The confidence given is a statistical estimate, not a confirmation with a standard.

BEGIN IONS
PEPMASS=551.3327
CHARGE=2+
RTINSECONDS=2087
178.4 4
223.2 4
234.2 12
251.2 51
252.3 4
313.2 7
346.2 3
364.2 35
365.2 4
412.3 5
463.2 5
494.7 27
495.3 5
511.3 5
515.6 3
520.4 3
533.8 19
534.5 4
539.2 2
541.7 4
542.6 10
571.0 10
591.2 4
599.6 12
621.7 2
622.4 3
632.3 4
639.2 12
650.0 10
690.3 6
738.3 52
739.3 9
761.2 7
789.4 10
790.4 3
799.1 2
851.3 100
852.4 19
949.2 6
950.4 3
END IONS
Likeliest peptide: LHIVQVVC[Carbamidomethyl]K[Label:13C(6)] 0.99
PTMs: carbamidomethylation on C8 and a heavy SILAC label on K9
Calculated monoisotopic mass: 1100.6472 Da
Precursor error: +3.3 ppm
Explained intensity: 76%
Bond coverage: 7 of 8
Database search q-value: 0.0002
Protein: Chloride intracellular channel protein 1 (Clic1, Q9Z1Q5)
Taxon: Mus musculus
Precursor neutral mass: 1100.651 Da
Order not fixed by the main ion series: C8-K9
What each peak is: y7 (851.3) | y6 (738.3) | b2 (251.2) | b3 (364.2) | y8^2+ (494.7) | y7 iso1 (852.4) | y5 (639.2) | p-H2O^2+ (542.6) | b7 (789.4) | y6 iso1 (739.3) | y2 (313.2) | b6 (690.3) | y4 (511.3) | y3 (412.3) | b4 (463.2) | b3 iso1 (365.2) | b5 (591.2) | b3-H2O (346.2) | b7 iso1 (790.4) | y5-NH3 (622.4)

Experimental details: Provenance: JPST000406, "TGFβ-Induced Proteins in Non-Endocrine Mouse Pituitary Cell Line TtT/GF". Organism(s): Mus musculus. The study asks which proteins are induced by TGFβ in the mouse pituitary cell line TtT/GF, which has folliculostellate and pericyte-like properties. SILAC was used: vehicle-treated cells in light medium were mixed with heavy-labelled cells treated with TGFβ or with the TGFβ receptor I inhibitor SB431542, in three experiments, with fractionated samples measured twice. Sample conditions: strain: TtT/GF; material: cultured cells; silac mix: vehicle (light) and SB431542 TGFβ receptor I inhibitor (heavy); fraction: fraction 22. The proteins underwent trypsin digestion. Instrument for these spectra: LTQ Orbitrap. Expect fragment mass errors of up to 0.5 m/z.